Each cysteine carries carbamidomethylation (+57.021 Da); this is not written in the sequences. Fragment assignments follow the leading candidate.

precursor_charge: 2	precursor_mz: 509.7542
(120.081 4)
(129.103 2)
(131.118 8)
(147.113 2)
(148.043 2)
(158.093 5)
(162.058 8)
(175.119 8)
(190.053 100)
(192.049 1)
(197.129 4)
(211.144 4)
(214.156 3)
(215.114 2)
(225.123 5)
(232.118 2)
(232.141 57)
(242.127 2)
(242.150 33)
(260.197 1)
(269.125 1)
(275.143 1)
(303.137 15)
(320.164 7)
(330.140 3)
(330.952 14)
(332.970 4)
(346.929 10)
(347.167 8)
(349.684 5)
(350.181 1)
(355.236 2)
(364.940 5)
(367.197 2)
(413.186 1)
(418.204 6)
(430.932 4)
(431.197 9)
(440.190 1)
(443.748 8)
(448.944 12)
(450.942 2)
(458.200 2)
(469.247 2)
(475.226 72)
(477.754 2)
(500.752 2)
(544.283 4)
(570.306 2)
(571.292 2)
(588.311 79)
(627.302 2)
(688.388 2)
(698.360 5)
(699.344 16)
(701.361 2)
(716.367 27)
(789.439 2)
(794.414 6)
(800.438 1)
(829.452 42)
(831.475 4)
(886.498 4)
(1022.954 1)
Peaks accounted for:
175.119	y1
232.141	y2
347.167	y3
418.204	y4
475.226	y5
588.311	y6
716.367	y7
829.452	y8
190.053	b1
303.137	b2
431.197	b3
544.283	b4
158.093	y1-NH3
215.114	y2-NH3
330.140	y3-NH3
458.200	y5-NH3
698.360	y7-H2O
699.344	y7-NH3
349.684	y7-H2O++
367.197	b3-CH4SO
413.186	b3-H2O
162.058	a1
275.143	a2
477.754	p-CH4SO++
500.752	p-H2O++
214.156	internal LQ-CO
242.150	internal LQ
355.236	internal LQL
Peptide candidates:
* [Acetyl]-M[Oxidation]LQLGADGR, probability 99%
Modifications: acetylation on the N-terminus and oxidation on M1 | Molecular formula: C41H71N13O15S | Error: +2.5 ppm | Intensity explained: 79% | Source protein: Glia-derived nexin (SERPINE2, P07093) | Location: 64-72 | Precursor neutral mass: 1017.494 Da

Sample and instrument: Species sampled: Homo sapiens. Ions fragmented via HCD.